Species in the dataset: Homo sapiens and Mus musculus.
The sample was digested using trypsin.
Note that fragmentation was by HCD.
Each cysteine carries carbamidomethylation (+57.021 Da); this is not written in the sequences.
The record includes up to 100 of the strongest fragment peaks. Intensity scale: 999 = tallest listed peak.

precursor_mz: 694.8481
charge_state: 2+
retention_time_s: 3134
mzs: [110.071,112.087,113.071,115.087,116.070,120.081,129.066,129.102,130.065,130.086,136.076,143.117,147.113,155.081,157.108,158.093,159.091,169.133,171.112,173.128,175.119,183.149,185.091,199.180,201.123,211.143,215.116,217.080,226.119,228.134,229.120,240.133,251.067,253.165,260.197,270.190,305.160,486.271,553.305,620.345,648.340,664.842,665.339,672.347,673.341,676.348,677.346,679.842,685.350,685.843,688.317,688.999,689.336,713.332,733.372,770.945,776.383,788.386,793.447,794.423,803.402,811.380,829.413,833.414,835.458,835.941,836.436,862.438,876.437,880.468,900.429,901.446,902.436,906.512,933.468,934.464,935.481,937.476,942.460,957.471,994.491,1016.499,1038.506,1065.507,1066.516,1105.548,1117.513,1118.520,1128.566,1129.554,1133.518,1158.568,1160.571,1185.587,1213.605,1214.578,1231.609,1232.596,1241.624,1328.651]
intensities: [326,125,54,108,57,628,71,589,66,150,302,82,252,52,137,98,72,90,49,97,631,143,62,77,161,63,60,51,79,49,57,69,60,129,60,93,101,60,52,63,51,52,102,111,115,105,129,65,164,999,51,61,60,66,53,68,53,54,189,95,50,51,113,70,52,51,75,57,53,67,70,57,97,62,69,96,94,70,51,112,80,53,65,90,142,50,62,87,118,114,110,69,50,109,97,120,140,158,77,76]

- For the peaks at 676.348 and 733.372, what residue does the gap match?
  The separation is 57.024, consistent with glycine (G) at residue mass 57.021.

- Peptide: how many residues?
  Peptide length = 12 residues.

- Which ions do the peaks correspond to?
  y1 +R (175.119) | y7 (713.332) | y10 +FSW (1133.518) | y11 +V (1232.596) | b5 (676.348) | b6 +G (733.372) | b8 +FG (937.476) | b9 +G (994.491) | b11 +YG (1214.578) | y1-H2O (157.108) | y1-NH3 (158.093) | y2-NH3 (215.116) | b7-H2O (862.438) | p-H2O²⁺ (685.843) | Imm-R-NH3 (112.087) | Imm-F (120.081) | Imm-Y (136.076) | Imm-W (159.091)

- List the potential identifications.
  RVFSWGFGGYGR (prob. 0.99)

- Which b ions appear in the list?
  b5, b6, b8, b9 and b11.

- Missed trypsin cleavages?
  After R1; 1 in total.

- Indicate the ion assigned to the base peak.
  m/z 685.843 corresponds to p-H2O²⁺, i.e. the whole peptide after loss of water.

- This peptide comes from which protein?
  Protein RCC2 (RCC2, Q9P258, Homo sapiens), residues 350 to 361 (other genes whose proteins hold it: 1).